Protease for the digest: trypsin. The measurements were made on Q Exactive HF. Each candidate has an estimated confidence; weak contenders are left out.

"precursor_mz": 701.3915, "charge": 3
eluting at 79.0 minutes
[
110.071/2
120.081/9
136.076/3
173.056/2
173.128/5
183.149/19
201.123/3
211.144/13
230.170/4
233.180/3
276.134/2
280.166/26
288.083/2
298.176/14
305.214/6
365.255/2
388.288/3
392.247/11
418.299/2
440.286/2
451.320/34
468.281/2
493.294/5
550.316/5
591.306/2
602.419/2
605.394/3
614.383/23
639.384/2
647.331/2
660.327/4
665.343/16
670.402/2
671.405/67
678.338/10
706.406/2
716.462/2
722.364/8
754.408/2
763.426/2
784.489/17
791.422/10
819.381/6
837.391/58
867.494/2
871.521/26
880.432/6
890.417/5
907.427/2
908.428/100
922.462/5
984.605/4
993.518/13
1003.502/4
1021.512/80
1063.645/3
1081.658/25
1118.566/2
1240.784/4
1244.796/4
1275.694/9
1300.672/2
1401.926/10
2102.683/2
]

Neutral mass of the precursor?
Computed: 2101.153 Da. Method: (m/z − 1.00728) × 3.

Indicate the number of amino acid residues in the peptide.
15 residues.

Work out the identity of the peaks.
451.320 y1 +K(tmtpro), 614.383 y2 +Y, 671.405 y3 +G, 784.489 y4 +L, 871.521 y5 +S, 984.605 y6 +L, 1081.658 y7 +P, 392.247 b1 +(tmtpro)-S, 493.294 b2 +T, 550.316 b3 +G, 665.343 b4 +D, 722.364 b5 +G, 837.391 b6 +D, 908.428 b7 +A, 1021.512 b8 +L, 1118.566 b9 +P, 1063.645 y7-18, 647.331 b4-18, 819.381 b6-18, 890.417 b7-18, 1003.502 b8-18, 1300.672 b11-18, 880.432 a7, 993.518 a8, 173.056 int(GD), 173.128 int(LS-28), 183.149 int(LP-28), 201.123 int(LS), 211.144 int(LP), 280.166 int(PLS-18), 288.083 int(DGD), 298.176 int(PLS), 468.281 int(PLSLG), 136.076 imm(Y), 305.214 whole tag

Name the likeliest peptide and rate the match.
(tmtpro)-STGDGDALPLSLGYK(tmtpro) - 0.99

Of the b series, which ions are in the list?
b1, b2, b3, b4, b5, b6, b7, b8 and b9.

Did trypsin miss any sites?
There are none.

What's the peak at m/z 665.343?
The annotation at m/z 665.343 is b4, which stands for the first 4 residues (STGD), charge 1+.